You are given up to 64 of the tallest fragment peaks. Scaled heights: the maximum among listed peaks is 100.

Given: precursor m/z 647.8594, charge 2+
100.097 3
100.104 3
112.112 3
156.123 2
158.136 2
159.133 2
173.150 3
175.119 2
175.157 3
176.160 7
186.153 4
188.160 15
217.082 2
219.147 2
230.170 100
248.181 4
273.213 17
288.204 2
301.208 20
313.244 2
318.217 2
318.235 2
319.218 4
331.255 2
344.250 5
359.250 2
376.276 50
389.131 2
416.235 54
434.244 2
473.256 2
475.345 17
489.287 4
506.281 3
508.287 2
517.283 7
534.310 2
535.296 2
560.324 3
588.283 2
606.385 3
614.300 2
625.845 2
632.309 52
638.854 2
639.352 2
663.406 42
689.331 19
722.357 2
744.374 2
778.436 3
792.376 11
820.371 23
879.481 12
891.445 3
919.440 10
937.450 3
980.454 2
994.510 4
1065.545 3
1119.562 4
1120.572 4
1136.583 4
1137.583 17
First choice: [TMT6plex]-ADTDGMVK[TMT6plex]
Conf.: firm
Other possibilities: nothing close
Elemental formula: C49[13C]8H97N11[15N]2O18S
Error: +2.9 ppm
Explained intensity: 78%
Protein: Dihydrolipoyl dehydrogenase, mitochondrial (Dld, O08749)
Location: 433-440
Species: Mus musculus
Neutral mass: 1293.704 Da
Peak annotations:
- int. DT, 217.082
- whole tag, 230.170
- a1, 273.213
- b1, 301.208
- y1-NH3, 359.250
- y1, 376.276
- int. DTDG, 389.131
- b2, 416.235
- y2, 475.345
- a3, 489.287
- b3, 517.283
- y3, 606.385
- b4-H2O, 614.300
- b4, 632.309
- precursor-H2O++, 638.854
- precursor-H2O++ 13C, 639.352
- y4, 663.406
- b5, 689.331
- y5, 778.436
- a6, 792.376
- b6, 820.371
- y6, 879.481
- a7, 891.445
- b7, 919.440
- y7, 994.510

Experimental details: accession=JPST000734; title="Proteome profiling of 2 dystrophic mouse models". The sample is from Mus musculus. Proteins were cut into peptides with trypsin. The spectra come from Q Exactive, and fragmentation was by HCD.